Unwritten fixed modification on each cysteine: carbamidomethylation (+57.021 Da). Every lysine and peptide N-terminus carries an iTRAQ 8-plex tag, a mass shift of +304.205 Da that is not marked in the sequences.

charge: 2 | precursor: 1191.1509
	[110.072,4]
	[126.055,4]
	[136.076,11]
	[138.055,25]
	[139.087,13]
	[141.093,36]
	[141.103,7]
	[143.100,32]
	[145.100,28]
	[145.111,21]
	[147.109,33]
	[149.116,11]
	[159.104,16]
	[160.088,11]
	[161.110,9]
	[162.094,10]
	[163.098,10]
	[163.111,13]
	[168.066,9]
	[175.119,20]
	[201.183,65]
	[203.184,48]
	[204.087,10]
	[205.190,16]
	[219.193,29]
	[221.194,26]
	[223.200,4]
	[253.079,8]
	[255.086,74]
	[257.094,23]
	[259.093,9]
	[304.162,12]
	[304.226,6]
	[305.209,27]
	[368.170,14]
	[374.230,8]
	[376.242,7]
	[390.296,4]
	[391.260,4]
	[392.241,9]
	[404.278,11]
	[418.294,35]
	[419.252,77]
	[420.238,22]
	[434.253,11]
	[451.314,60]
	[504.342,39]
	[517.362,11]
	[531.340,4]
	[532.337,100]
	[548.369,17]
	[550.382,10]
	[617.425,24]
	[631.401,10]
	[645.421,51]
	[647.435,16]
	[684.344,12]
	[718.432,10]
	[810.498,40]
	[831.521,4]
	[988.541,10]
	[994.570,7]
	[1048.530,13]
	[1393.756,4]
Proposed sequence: NLIPMDPNGLSDPYVK
Match probability: 0.90
Mods: only the fixed ones
Precursor mass error: -2.1 ppm
Matched intensity: 35%
Bond coverage: 7 of 15
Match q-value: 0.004
Assignments: 136.08 immonium Y, 305.21 intact tag, 391.26 a1, 419.25 b1, 451.31 y1, 504.34 a2, 532.34 b2, 550.38 y2, 617.43 a3, 645.42 b3, 810.50 y4, 988.54 b6, 1393.76 y10

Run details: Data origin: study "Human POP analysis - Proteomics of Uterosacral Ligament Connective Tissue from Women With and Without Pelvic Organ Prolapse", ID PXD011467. Biological source: Homo sapiens. The sample: material: uterosacral ligament connective tissue. The proteins were cleaved with trypsin. The mass spectrometer was Q Exactive.